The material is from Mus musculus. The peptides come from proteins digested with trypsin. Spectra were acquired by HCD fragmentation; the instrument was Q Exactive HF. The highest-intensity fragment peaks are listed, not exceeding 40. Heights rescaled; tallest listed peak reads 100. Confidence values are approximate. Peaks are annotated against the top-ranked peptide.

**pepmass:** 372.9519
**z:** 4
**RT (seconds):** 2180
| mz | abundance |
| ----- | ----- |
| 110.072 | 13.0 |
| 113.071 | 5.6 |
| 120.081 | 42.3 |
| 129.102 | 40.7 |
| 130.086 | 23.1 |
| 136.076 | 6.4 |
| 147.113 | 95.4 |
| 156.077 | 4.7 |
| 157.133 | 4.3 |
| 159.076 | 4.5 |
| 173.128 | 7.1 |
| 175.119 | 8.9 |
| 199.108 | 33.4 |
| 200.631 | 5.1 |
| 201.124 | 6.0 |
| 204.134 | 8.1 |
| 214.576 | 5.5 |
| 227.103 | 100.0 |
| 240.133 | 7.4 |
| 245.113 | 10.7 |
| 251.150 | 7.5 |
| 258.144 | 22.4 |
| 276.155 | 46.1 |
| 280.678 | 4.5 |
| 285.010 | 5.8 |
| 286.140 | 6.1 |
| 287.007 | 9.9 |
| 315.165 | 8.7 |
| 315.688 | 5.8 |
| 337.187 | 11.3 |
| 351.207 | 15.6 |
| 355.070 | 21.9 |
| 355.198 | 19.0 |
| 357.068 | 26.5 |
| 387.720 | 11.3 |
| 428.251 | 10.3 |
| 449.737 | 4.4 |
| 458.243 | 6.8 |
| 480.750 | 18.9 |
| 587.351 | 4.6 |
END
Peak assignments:
y1	147.113
y2	204.134
y7^2	387.720
y9^2	480.750
b3	315.165
b4	428.251
y1-H2O	129.102
y1-NH3	130.086
int GEV	286.140
Hits:
- KGEITGEVRMPSGK (low, 60%)
- KGELTGEVRMPSGK (very low, 30%)